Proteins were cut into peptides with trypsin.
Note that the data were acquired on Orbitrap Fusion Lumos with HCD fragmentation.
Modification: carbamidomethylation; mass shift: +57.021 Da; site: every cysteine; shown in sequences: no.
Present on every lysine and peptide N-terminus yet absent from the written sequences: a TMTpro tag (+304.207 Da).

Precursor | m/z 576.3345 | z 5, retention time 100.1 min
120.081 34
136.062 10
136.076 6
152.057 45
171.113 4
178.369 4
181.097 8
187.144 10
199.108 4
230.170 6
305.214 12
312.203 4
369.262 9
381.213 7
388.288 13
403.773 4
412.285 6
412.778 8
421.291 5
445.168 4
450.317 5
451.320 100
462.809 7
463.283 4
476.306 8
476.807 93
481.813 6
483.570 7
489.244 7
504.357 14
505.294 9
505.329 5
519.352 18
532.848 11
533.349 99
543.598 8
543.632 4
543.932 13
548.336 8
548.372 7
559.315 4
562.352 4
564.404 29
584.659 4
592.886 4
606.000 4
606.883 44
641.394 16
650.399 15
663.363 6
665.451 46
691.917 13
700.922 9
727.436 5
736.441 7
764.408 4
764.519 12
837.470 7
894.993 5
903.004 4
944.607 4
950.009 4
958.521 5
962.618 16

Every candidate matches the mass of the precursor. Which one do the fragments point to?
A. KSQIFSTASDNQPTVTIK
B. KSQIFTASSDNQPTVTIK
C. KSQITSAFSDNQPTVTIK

A

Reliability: very strong
Fragment ions: y(1) 451.32, y(2) 564.40, y(3) 665.45, y(4) 764.52, y(6) 962.62, y(6)^2 481.81, b(1)^2 369.26, b(2)^2 412.78, b(3)^2 476.81, b(4)^2 533.35, b(5)^2 606.88, b(6)^2 650.40, b(7)^2 700.92, b(8)^2 736.44, b(10)^2 837.47, b(12)^2 958.52, y(6)-H2O 944.61, b(2)-H2O^2 403.77, b(6)-H2O^2 641.39, b(7)-H2O^2 691.92, b(8)-H2O^2 727.44, b(12)-NH3^2 950.01, internal PT-CO 171.11, internal PT-H2O 181.10, internal PT 199.11, internal SDNQ 445.17, imm. F 120.08, tag ion 305.21